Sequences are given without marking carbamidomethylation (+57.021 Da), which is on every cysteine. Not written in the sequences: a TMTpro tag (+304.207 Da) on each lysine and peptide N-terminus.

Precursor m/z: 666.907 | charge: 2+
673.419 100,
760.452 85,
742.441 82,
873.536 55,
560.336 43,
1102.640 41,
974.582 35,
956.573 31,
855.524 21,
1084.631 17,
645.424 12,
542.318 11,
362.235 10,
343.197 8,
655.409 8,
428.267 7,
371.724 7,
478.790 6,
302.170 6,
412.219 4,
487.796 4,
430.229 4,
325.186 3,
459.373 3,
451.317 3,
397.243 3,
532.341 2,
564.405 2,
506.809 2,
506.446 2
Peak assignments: 302.17: internal TIS, 325.19: internal LTQ-H2O, 343.20: internal LTQ, 362.24: b1, 430.23: internal SLTQ, 532.34: a3, 560.34: b3, 645.42: a4, 655.41: b4-H2O, 673.42: b4, 742.44: b5-H2O, 760.45: b5, 855.52: b6-H2O, 873.54: b6, 956.57: b7-H2O, 974.58: b7, 1084.63: b8-H2O, 1102.64: b8
First choice: GPTISLTQIV [confident, 99%]
Molecular formula: C54[13C]7H106N12[15N]2O18
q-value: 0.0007
Species: Homo sapiens
Measured neutral mass: 1331.799 Da
Order not fixed by the main ion series: P2-T3, I9-V10

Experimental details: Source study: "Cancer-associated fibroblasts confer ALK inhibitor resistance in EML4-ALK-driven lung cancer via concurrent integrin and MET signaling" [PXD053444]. Material from Homo sapiens was analysed. Sample details: run type: fraction series; extract: whole proteome (no phospho-enrichment); tmt channels: vehicle (DMSO) or ALK inhibitor (AL1), monoculture or coculture with fibroblasts, 4 replicates each; fraction: 17. Protein cleavage by trypsin. Instrument of acquisition: Q Exactive.